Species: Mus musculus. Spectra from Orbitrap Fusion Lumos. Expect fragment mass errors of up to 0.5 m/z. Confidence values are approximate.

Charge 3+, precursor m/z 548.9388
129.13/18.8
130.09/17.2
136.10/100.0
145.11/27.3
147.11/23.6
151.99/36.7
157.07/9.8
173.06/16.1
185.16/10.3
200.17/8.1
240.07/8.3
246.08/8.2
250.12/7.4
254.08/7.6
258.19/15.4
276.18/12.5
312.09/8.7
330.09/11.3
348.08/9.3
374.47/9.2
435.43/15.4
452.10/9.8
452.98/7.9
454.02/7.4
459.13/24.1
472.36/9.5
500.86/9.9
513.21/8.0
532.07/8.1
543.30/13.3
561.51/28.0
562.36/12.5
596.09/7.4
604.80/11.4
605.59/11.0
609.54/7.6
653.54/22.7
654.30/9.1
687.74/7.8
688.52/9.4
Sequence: TAS[Phospho]PSPLRPDAPVEK
Confidence: firm
Mods: phosphorylation on S3
Elemental formula: C68H114N19O26P
Intensity explained: 33%
From protein: Chromodomain-helicase-DNA-binding protein 8 (Chd8, Q09XV5)
Residues the ladder does not order: T1-A2, P6-D10, P12-V13
Fragment annotation: 129.13 = y1-H2O, 145.11 = a2, 147.11 = y1, 173.06 = b2, 276.18 = y2, 312.09 = a3, 472.36 = y4, 543.30 = y5, 561.51 = y10++, 604.80 = y11++, 653.54 = y12++, 687.74 = y13-H3PO4++